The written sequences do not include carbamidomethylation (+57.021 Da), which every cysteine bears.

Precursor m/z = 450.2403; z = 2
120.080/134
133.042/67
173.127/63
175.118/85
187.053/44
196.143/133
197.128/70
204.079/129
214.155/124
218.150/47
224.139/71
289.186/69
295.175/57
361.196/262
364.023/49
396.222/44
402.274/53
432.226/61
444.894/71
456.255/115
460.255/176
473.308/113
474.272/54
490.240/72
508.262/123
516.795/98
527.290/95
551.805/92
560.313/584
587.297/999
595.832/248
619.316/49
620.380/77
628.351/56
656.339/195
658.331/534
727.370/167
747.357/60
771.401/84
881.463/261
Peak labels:
mz,ion
175.118,y(1)
214.155,a(2)
224.139,b(2)-H2O
295.175,b(3)-H2O
361.196,y(2)
490.240,y(3)
587.297,y(4)
658.331,y(5)
771.401,y(6)
Leading candidate: QLAPEWR, 99%
Mods: none; Formula: C41H62N12O11; Calculated mass: 898.4661 Da; Matched intensity: 39%; Cleavages seen: 6 of 6; From protein: Dolichyl-phosphate beta-glucosyltransferase (wol, Q9VLQ1); Residues: 183-189; Taxon: Drosophila melanogaster
Probable co-eluting peptide: IRGEAEAFAIAAK (3+), giving y(2) 218.150, y(3) 289.186, b(4) 456.255, y(5) 473.308, b(5) 527.290, b(6) 656.339, b(7) 727.370

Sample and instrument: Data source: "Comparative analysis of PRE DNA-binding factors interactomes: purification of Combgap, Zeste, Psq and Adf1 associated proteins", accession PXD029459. Sample source (organism): Drosophila melanogaster. The proteins had been digested by trypsin. For these measurements the instrument was Orbitrap Fusion Lumos.